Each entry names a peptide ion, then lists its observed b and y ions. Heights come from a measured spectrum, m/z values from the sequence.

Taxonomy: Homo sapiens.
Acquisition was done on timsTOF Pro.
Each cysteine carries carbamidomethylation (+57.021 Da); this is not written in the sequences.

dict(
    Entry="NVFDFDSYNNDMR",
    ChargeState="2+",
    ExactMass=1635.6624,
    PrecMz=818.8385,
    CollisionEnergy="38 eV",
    peaks={535.229: (100, "y4"), 1276.490: (91, "y10"), 1014.395: (75, "y8"), 214.119: (73, "b2"), 623.282: (73, "b5"), 649.272: (63, "y5"), 899.368: (61, "y7"), 1423.558: (51, "y11"), 361.187: (48, "b3"), 812.336: (40, "y6"), 1161.463: (26, "y9"), 825.341: (23, "b7")}
)

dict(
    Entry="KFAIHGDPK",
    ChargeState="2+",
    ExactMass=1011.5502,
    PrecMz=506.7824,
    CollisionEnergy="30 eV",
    peaks={769.399: (100, "b7"), 244.166: (85, "y2"), 460.292: (74, "b4"), 884.462: (71, "y8"), 553.273: (61, "y5")}
)

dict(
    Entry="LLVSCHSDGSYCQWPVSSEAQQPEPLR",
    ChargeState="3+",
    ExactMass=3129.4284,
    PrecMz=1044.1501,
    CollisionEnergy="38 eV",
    peaks={956.455: (100, "y16^2+"), 812.410: (91, "y14^2+"), 1260.550: (90, "b22^2+"), 690.290: (89, "b12^2+"), 621.310: (87, "y11^2+"), 611.351: (86, "y5"), 895.885: (83, "b15^2+"), 938.505: (83, "y8"), 847.359: (73, "b14^2+"), 876.439: (70, "y15^2+"), 1132.491: (68, "b20^2+"), 1154.580: (68, "y10"), 739.410: (62, "y6"), 1478.666: (62, "b26^2+"), 1219.541: (60, "b11"), 1379.572: (53, "b12"), 1241.612: (47, "y11"), 528.743: (43, "b10^2+"), 867.468: (39, "y7"), 1507.630: (39, "b13"), 1437.733: (34, "y13"), 1067.548: (32, "y9")}
)

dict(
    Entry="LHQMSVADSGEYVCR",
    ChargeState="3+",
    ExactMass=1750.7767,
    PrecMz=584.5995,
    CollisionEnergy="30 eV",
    peaks={783.345: (100, "y6"), 597.281: (88, "y4"), 379.209: (61, "b3"), 335.150: (47, "y2"), 578.259: (33, "y10^2+"), 434.218: (27, "y3"), 726.324: (25, "y5"), 696.350: (21, "b6"), 1026.467: (21, "b10"), 870.377: (20, "y7"), 510.249: (18, "b4"), 767.387: (16, "b7"), 882.414: (16, "b8"), 1056.442: (16, "y9"), 985.404: (14, "y8"), 1155.510: (3, "y10")}
)

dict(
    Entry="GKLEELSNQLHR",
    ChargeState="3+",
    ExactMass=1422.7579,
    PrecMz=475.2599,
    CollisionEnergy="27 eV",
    peaks={563.286: (100, "y9^2+"), 425.262: (88, "y3"), 619.828: (85, "y10^2+"), 1125.565: (83, "y9"), 299.208: (70, "b3"), 757.409: (66, "b7"), 557.293: (62, "b5"), 553.320: (60, "y4"), 867.480: (49, "y7"), 428.250: (44, "b4"), 312.178: (30, "y2"), 996.522: (27, "y8"), 670.377: (23, "b6"), 754.395: (23, "y6"), 667.363: (12, "y5")}
)

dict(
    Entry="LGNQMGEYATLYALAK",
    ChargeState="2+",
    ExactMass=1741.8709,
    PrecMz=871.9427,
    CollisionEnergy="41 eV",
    peaks={285.156: (100, "b3"), 1013.567: (92, "y9"), 850.503: (85, "y8"), 1412.651: (68, "b13"), 331.234: (66, "y3"), 601.276: (65, "b6"), 1199.631: (62, "y11"), 1330.671: (61, "y12"), 893.382: (58, "b8"), 544.255: (55, "b5"), 1142.609: (51, "y10"), 779.466: (50, "y7"), 413.214: (47, "b4"), 565.334: (45, "y5"), 1178.551: (45, "b11"), 402.271: (44, "y4"), 730.319: (37, "b7"), 678.419: (36, "y6")}
)

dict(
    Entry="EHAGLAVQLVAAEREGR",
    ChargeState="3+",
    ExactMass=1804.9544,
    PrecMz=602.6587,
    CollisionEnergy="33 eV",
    peaks={919.500: (100, "b9"), 788.401: (53, "y7"), 460.253: (31, "b9^2+"), 717.364: (26, "y6"), 509.788: (25, "b10^2+"), 517.284: (22, "y4"), 806.416: (20, "b8"), 579.289: (20, "b6"), 770.434: (20, "y15^2+"), 1000.553: (20, "y9"), 1018.568: (19, "b10"), 887.469: (18, "y8"), 678.357: (18, "b7"), 508.251: (16, "b5")}
)

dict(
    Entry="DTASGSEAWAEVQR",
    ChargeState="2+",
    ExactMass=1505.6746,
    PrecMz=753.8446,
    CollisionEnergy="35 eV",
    peaks={859.442: (100, "y7"), 303.178: (91, "y2"), 648.247: (85, "b7"), 788.405: (85, "y6"), 988.485: (75, "y8"), 602.326: (67, "y5"), 1219.570: (64, "y11"), 1132.538: (64, "y10"), 531.289: (60, "y4"), 519.205: (57, "b6"), 402.246: (56, "y3"), 1075.517: (43, "y9"), 719.284: (42, "b8"), 375.151: (26, "b4"), 1290.607: (20, "y12")}
)

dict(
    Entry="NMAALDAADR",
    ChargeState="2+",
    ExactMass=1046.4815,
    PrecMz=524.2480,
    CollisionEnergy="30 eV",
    peaks={731.368: (100, "y7"), 802.405: (95, "y8"), 547.247: (58, "y5"), 388.165: (44, "b4"), 660.331: (43, "y6"), 317.128: (40, "b3"), 432.220: (35, "y4"), 246.091: (32, "b2"), 933.446: (8, "y9")}
)